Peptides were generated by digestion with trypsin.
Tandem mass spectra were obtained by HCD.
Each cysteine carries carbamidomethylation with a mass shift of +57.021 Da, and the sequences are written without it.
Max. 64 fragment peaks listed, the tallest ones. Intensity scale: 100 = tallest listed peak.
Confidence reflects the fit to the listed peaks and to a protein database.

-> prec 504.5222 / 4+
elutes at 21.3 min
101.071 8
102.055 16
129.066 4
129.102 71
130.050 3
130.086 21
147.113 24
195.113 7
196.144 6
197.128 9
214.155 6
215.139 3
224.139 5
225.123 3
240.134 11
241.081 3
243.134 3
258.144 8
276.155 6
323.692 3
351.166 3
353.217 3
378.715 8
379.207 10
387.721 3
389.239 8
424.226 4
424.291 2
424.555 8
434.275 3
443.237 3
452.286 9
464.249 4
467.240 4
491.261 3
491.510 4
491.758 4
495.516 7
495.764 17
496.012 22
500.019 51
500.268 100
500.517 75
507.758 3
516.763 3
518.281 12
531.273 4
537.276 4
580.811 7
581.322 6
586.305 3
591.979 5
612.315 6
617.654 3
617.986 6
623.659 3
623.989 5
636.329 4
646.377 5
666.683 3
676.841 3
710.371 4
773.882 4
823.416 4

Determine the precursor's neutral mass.
Neutral mass = 4 × (m/z − 1.00728) = 2014.060 Da.

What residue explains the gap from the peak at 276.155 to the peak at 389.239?
Peak-to-peak difference 113.084; matches leucine or isoleucine (L/I), residue mass 113.084.

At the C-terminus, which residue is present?
It is lysine (K).

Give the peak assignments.
101.071 (a1); 102.055 (immonium E); 129.102 (y1-H2O); 130.086 (y1-NH3); 147.113 (y1); 214.155 (a2); 215.139 (EL-CO internal); 224.139 (b2-H2O); 225.123 (b2-NH3); 243.134 (EL internal); 258.144 (y2-H2O); 276.155 (y2); 323.692 (y5++); 353.217 (b3-NH3); 378.715 (y6-H2O++); 379.207 (y6-NH3++); 387.721 (y6++); 389.239 (y3); 443.237 (y7-H2O++); 452.286 (b4-NH3); 500.019 (p-H2O++++); 500.268 (p-NH3++++); 500.517 (p-NH3++++ iso1); 507.758 (y8-H2O++); 516.763 (y8++); 518.281 (y4); 580.811 (y9++); 591.979 (y14+++); 612.315 (b10-H2O++); 623.659 (b15+++); 623.989 (b15+++ iso1); 636.329 (y10-NH3++); 646.377 (y5); 676.841 (b11-NH3++); 710.371 (b6-NH3); 773.882 (y12++); 823.416 (y13++)

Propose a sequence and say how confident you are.
QLKVEEQKEEQKELEK
Confidence in the match: 99%
Next best: n/a

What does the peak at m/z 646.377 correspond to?
At m/z 646.377 the ion is y5, which denotes the last 5 residues (KELEK), charge 1+.

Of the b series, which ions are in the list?
b15.

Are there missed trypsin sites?
The number of missed sites is 3: after K3, K8 and K12.

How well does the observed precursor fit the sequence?
Since the calculated m/z is 504.5218, the error works out to +0.7 ppm.